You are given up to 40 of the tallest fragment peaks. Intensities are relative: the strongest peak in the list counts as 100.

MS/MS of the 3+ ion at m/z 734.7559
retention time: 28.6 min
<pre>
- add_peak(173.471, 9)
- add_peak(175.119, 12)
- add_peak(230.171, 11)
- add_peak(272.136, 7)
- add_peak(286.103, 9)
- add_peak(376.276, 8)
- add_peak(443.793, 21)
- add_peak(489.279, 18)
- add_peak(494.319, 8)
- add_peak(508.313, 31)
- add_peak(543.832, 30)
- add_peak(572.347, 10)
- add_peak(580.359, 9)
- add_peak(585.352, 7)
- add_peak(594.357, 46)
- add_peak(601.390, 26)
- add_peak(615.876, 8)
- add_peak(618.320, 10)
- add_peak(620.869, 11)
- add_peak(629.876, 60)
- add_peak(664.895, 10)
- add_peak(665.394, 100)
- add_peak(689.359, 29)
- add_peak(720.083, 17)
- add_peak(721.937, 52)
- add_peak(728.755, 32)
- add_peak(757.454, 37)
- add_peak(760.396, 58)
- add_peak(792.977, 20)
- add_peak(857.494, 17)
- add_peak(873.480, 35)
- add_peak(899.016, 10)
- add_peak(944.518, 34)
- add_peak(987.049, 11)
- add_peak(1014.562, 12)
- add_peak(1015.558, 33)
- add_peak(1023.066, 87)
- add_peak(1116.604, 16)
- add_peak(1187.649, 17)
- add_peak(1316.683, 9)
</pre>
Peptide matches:
1. [+229.1629]-GK[+229.1629]LEEATAALAAETVNR, 99%
Monoisotopic mass: 2201.2421 Da; Matched intensity: 77%; Measured neutral mass: 2201.246 Da; Order not shown by the fragments: G1-E4, T14-N16
Fragment annotation: 175.119 y1, 489.279 y4, 618.320 y5, 689.359 y6, 760.396 y7, 873.480 y8, 944.518 y9, 1015.558 y10, 1116.604 y11, 1187.649 y12, 1316.683 y13, 443.793 b4++, 508.313 b5++, 543.832 b6++, 594.357 b7++, 629.876 b8++, 665.394 b9++, 721.937 b10++, 757.454 b11++, 792.977 b12++, 857.494 b13++, 272.136 y2-NH3, 585.352 b7-H2O++, 620.869 b8-H2O++, 899.016 b14-H2O++, 728.755 precursor-H2O+++, 230.171 cleaved tag

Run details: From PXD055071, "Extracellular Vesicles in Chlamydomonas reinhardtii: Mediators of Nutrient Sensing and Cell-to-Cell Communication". Sample: Chlamydomonas reinhardtii. Experimental condition: material: extracellular vesicles from culture medium. Proteins were subjected to digestion with trypsin. Which instrument and fragmentation? Orbitrap Fusion and HCD.